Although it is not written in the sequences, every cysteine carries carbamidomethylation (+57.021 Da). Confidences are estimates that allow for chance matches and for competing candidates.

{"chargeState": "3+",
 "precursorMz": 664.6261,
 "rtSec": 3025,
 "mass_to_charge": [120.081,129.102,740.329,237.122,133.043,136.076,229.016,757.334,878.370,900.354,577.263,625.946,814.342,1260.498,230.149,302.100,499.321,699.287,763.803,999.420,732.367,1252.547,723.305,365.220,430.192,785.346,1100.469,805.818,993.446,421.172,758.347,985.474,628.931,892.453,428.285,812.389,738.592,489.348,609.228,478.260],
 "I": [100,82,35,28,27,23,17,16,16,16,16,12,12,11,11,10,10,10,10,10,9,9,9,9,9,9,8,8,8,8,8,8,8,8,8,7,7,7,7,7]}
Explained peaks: {"y2+ +FA": 237.122, "y3+ +K": 365.220, "y6+ +HET": 732.367, "y8+ +TC": 993.446, "y10+ +CV": 1252.547, "b4+": 430.192, "b5+ +F": 577.263, "b6+ +Y": 740.329, "b7+ +C": 900.354, "b8+ +V": 999.420, "b9+ +T": 1100.469, "b10+ +C": 1260.498, "b11++ +H": 699.287, "b12++ +E": 763.803, "b13++ +T": 814.342, "b14++ +K": 878.370, "b6-NH3+": 723.305, "b13-NH3++": 805.818, "int TK": 230.149, "int GED": 302.100, "immonium F": 120.081, "immonium C(cam)": 133.043, "immonium Y": 136.076}
Peptide: KGEDFYCVTCHETKFA
Confidence in the match: firm, 99%
PTMs: only the fixed ones; Elemental formula: C87H126N22O28S2; Bonds covered: 11 of 15; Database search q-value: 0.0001; Protein's organism: Homo sapiens; Order not shown by the fragments: K1-D4, F15-A16

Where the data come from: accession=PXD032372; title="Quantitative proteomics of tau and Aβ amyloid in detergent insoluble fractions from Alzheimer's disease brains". The sample material stems from Homo sapiens. Sample conditions: material: frontal cortex; clinical group: Alzheimer's disease. Proteolysis was carried out with Lys-N. Precursors were fragmented using HCD; instrument: Orbitrap Eclipse.